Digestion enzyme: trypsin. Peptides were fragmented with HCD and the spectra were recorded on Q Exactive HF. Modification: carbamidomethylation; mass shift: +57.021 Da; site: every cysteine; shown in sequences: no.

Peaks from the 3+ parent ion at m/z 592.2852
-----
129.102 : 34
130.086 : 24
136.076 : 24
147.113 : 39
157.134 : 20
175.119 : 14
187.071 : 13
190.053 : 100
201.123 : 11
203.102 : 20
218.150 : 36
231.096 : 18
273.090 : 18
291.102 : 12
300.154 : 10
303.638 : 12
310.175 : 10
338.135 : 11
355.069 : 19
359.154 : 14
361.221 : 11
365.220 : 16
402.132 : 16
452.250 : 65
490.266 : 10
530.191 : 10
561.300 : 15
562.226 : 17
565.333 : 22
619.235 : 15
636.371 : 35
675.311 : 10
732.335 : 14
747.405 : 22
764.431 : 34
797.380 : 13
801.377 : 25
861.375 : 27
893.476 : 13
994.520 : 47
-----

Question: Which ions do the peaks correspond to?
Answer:
147.113	y1
129.102	y1-H2O
861.375	b7
801.377	y6
136.076	imm Y
130.086	y1-NH3
562.226	b4
732.335	b6
797.380	b7-CH4SO
300.154	internal-ELG
675.311	b5
310.175	y2

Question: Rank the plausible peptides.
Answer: M(ox)REELGELSEQFYK
Probability correct: 90%

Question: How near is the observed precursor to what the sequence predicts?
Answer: The calculated m/z comes out at 592.2821, for an error of +5.3 ppm.

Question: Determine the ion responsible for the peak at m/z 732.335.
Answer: m/z 732.335 is identified as b6, representing the first 6 residues (MREELG), charge 1+.

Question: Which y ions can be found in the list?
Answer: y1, y2 and y6.